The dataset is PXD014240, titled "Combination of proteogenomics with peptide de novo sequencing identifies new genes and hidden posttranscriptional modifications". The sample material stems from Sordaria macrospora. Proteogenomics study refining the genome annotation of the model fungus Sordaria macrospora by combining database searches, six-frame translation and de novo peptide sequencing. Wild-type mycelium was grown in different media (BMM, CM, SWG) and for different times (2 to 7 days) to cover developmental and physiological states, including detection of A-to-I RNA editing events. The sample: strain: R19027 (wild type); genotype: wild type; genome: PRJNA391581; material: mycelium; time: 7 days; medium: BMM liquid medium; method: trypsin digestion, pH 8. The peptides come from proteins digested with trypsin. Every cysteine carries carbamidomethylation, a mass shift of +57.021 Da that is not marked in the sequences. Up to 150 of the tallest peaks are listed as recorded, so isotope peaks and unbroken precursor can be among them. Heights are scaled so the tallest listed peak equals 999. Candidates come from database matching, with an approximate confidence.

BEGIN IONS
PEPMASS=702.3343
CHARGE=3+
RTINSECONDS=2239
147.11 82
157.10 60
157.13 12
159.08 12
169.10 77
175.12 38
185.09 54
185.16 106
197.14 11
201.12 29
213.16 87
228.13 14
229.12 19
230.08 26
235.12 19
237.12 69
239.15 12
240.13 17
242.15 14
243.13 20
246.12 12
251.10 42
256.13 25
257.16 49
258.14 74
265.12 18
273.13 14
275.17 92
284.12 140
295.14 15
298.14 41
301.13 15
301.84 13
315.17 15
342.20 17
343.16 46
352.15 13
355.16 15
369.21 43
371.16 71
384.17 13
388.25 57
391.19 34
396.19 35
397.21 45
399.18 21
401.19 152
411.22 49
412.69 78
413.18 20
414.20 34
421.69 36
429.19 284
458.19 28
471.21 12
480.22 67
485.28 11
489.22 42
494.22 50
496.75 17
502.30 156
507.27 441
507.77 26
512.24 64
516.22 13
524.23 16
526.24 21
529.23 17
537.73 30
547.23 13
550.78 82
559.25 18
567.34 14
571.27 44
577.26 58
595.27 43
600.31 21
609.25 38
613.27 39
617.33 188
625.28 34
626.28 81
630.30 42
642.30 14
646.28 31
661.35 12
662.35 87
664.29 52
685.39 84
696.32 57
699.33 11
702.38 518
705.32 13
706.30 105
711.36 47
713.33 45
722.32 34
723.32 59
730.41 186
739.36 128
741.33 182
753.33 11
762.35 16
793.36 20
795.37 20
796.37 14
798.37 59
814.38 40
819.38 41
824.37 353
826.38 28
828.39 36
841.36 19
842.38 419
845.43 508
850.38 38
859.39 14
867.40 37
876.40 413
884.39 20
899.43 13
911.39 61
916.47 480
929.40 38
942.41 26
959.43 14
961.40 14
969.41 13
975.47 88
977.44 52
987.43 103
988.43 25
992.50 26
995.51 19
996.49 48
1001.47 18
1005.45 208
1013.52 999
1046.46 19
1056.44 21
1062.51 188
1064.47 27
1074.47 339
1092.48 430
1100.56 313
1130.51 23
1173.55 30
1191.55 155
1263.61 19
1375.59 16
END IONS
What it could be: {"GAYHPSQTYSPADIDNIQK": 0.99}
Mods: none
Precursor error: -2.4 ppm
Intensity explained: 67%
Cleavages seen: 14 of 18
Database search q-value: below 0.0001
Protein match: Beta-hexosaminidase (SMACR_04610, A0A8S9A4X4)
Location: 252-270
Protein's organism: Sordaria macrospora
Observed mass: 2103.981 Da
Order taken from the database: G1-H4, Q18-K19
Ion assignments: y2 at 275.17; y3 at 388.25; y4 at 502.30; y5 at 617.33; y6 at 730.41; y7 at 845.43; y8 at 916.47; y9 at 1013.52; y9^2+ at 507.27; y10 at 1100.56; y10^2+ at 550.78; y11 at 1263.61; b4 at 429.19; b5 at 526.24; b6 at 613.27; b7 at 741.33; b8 at 842.38; b8^2+ at 421.69; b9 at 1005.45; b10 at 1092.48; b11^2+ at 595.27; b13 at 1375.59; b16^2+ at 859.39; y2-H2O at 257.16; y2-NH3 at 258.14; y4-NH3 at 485.28; y5-NH3 at 600.31; y9-H2O at 995.51; y9-NH3 at 996.49; b6-H2O^2+ at 298.14; b7-H2O at 723.32; b8-H2O at 824.37; b8-H2O^2+ at 412.69; b8-NH3^2+ at 413.18; b9-H2O at 987.43; b9-H2O^2+ at 494.22; b10-H2O at 1074.47; b10-H2O^2+ at 537.73; a4 at 401.19; a8 at 814.38; a9 at 977.44; a10 at 1064.47; int(PS-CO) at 157.10; int(PA) at 169.10; int(PS) at 185.09; int(DI-CO) at 201.12; int(NI) at 228.13; int(DI) at 229.12; int(DN) at 230.08; int(HP) at 235.12; int(TY-CO) at 237.12; int(IQ) at 242.15; int(YS) at 251.10; int(SPA) at 256.13; int(TY) at 265.12; int(PAD) at 284.12; int(IDN) at 343.16; int(TYS) at 352.15; int(SPAD) at 371.16; int(PADI) at 397.21; int(PSQT) at 414.20; int(DIDN) at 458.19; int(PADID) at 512.24; int(PADIDN) at 626.28; int(PSQTYS) at 664.29; y9^2+ isotope at 507.77